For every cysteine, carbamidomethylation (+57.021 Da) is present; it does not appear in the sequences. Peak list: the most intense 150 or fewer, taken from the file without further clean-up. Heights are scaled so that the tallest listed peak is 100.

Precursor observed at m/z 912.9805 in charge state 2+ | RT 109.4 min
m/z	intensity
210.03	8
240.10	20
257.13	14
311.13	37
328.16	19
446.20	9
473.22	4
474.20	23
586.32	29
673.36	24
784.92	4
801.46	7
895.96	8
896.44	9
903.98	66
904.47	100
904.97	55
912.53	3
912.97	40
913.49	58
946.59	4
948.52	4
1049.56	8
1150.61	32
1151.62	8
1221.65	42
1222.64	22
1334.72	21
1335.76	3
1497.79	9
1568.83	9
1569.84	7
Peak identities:
y5+ 586.32
y6+ +S 673.36
y7+ +K 801.46
y8+ +F 948.52
y9+ +T 1049.56
y10+ +T 1150.61
y11+ +A 1221.65
y12+ +L 1334.72
y13+ +Y 1497.79
y14+ +A 1568.83
y14++ 784.92
b2+ +QQ 257.13
b3+ +A 328.16
b2-NH3+ 240.10
b3-NH3+ 311.13
b4-H2O+ 473.22
b4-NH3+ 474.20
precursor-H2O++ 903.98
precursor-NH3++ 904.47
precursor-NH3++ 13C 904.97
y10+ 13C 1151.62
y14+ 13C 1569.84
Proposed peptide: QQAYLATTFKSPENVK
Assignment confidence: 0.99
Modifications: none | Elemental formula: C82H129N21O26 | Error: +2.6 ppm | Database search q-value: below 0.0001 | Organism: Pseudomonas putida | Neutral mass: 1823.946 Da

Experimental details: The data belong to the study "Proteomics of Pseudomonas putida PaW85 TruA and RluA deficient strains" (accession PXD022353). The biological source of the sample is Pseudomonas putida KT2440. Conditions of this sample: strain: PaW85 (KT2440 isogenic); material: whole cells; genotype: wild type; medium: M9 glucose + casamino acids; time: mid-log phase. Proteolysis: trypsin. Recorded on LTQ Orbitrap XL.